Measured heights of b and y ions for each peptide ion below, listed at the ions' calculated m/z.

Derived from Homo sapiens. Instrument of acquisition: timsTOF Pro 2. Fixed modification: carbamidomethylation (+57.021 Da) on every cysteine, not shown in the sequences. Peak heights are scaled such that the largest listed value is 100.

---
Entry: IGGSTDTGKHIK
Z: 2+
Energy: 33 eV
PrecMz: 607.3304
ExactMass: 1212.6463
productMz: [228.134, 315.166, 397.256, 582.372, 683.420, 798.447, 817.405, 899.495, 954.464, 986.527, 1043.548, 1067.548, 1100.569]
rel: [100, 60, 27, 70, 11, 86, 42, 39, 26, 41, 47, 41, 23]
ion: ["b3+", "b4+", "y3+", "y5+", "y6+", "y7+", "b9+", "y8+", "b10+", "y9+", "y10+", "b11+", "y11+"]

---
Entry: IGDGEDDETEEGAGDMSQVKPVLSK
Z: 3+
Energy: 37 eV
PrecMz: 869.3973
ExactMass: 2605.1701
productMz: [472.204, 543.350, 587.231, 671.445, 680.369, 702.258, 708.879, 770.513, 773.401, 831.300, 837.922, 888.446, 898.572, 985.604, 1010.481, 1067.994, 1132.515, 1218.540, 1230.540, 1247.050, 1318.492]
rel: [23, 48, 26, 58, 66, 72, 53, 54, 64, 12, 100, 44, 12, 24, 28, 62, 71, 65, 88, 57, 22]
ion: ["b5+", "y5+", "b6+", "y6+", "y13++", "b7+", "y14++", "y7+", "y15++", "b8+", "y16++", "y17++", "y8+", "y9+", "y19++", "y20++", "y21++", "y23++", "b24++", "y24++", "b13+"]

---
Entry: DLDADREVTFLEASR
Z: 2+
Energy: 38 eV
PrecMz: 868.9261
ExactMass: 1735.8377
productMz: [333.188, 462.231, 575.315, 823.431, 914.421, 922.499, 1015.469, 1051.542, 1162.537, 1275.622, 1404.664]
rel: [85, 88, 62, 64, 98, 33, 36, 100, 74, 14, 12]
ion: ["y3+", "y4+", "y5+", "y7+", "b8+", "y8+", "b9+", "y9+", "b10+", "b11+", "b12+"]

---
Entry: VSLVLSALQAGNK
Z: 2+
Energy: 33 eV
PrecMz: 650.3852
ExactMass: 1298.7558
productMz: [300.192, 399.260, 512.344, 517.273, 599.376, 630.357, 701.394, 788.426, 901.510, 982.593, 1000.579, 1113.663, 1153.658, 1200.695]
rel: [24, 76, 79, 42, 36, 63, 56, 100, 76, 9, 47, 41, 8, 44]
ion: ["b3+", "b4+", "b5+", "y5+", "b6+", "y6+", "y7+", "y8+", "y9+", "b10+", "y10+", "y11+", "b12+", "y12+"]

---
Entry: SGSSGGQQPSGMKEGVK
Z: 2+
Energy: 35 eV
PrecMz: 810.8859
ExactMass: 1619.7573
productMz: [689.285, 748.402, 835.434, 932.487, 1060.546, 1189.527, 1302.647]
rel: [62, 100, 83, 97, 38, 81, 19]
ion: ["b8+", "y7+", "y8+", "y9+", "y10+", "b13+", "y13+"]

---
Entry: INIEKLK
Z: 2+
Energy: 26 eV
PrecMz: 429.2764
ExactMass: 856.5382
productMz: [228.134, 260.197, 517.334, 598.356, 630.419, 744.461]
rel: [80, 100, 41, 59, 94, 44]
ion: ["b2+", "y2+", "y4+", "b5+", "y5+", "y6+"]

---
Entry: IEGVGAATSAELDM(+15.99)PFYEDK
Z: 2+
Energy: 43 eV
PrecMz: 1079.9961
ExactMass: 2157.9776
productMz: [262.140, 391.182, 399.224, 527.282, 554.246, 598.320, 699.367, 701.314, 786.399, 798.367, 857.436, 945.402, 986.479, 1099.563, 1173.513, 1214.590, 1302.556, 1361.625, 1460.625]
rel: [93, 84, 74, 100, 61, 96, 96, 12, 67, 26, 33, 27, 51, 63, 24, 72, 15, 17, 70]
ion: ["y2+", "y3+", "b4+", "b6+", "y4+", "b7+", "b8+", "y5+", "b9+", "y6+", "b10+", "y7+", "b11+", "b12+", "y9+", "b13+", "y10+", "b14+", "y12+"]